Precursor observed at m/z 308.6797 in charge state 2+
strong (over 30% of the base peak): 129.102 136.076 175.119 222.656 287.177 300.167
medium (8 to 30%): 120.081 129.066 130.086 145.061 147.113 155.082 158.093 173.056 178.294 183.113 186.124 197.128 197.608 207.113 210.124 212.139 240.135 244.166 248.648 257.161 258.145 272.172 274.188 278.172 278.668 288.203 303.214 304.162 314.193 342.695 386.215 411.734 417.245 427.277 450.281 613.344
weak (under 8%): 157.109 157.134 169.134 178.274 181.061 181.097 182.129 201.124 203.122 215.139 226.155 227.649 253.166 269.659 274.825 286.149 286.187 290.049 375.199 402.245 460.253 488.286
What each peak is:
- 157.109: y1-H2O
- 158.093: y1-NH3
- 175.119: y1
- 186.124: b2
- 240.135: b3-NH3
- 257.161: b3
- 300.167: parent-NH3++
Peptide: KGAAGGR - 85%
Mods: none
Chemical formula: C24H45N11O8
Theoretical neutral mass: 615.3453 Da
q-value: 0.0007
Source protein: Methylcytosine dioxygenase TET1 (Tet1, Q3URK3)
Position in protein: 975-981
Organism: Mus musculus
Stretches of unproven order: K1-G2, A4-G6

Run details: The sample was taken from Mus musculus. Conditions of this sample: material: chromatoid body from testis; genotype: Smg6 germ-cell conditional knockout (Ngn3-Cre); extract: DDX4 immunoprecipitation (chromatoid body isolation). Digestion enzyme: trypsin. Note that the data were acquired on LTQ Orbitrap Elite with HCD fragmentation.